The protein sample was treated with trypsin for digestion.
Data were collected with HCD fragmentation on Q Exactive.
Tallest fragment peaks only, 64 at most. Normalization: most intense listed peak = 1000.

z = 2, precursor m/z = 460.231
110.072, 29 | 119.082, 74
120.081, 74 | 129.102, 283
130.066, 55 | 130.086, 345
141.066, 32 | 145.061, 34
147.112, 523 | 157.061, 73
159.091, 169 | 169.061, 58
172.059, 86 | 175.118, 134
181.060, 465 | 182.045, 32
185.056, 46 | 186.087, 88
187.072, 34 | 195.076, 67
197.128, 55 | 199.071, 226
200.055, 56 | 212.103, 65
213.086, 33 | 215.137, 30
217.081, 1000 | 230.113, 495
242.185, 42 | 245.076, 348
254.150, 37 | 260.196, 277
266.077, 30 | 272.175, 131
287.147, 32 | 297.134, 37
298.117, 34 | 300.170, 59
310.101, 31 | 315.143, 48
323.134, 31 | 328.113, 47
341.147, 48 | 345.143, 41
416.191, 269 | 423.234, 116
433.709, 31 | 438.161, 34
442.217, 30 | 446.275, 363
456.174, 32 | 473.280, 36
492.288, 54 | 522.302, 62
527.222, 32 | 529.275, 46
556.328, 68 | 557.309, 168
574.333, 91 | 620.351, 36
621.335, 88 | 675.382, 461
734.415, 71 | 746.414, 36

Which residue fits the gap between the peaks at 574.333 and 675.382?
Subtraction gives 101.049, which matches the residue mass of threonine (T) (101.048).

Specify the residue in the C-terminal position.
Lysine (K)

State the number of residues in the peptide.
7 residues.

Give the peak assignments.
y1 147.112
y2 260.196
y3 446.275
y4 574.333
y5 675.382
b2 245.076
y1-H2O 129.102
y1-NH3 130.086
y2-H2O 242.185
y4-NH3 557.309
b3-H2O 328.113
b4-H2O 456.174
a2 217.081
internal TQ-H2O 212.103
internal TQ 230.113
internal WL-CO 272.175
internal QW-CO 287.147
internal WL 300.170
internal QW 315.143
internal TQW 416.191
internal TQWL 529.275
W immonium 159.091

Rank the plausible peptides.
* DETQWLK | 99%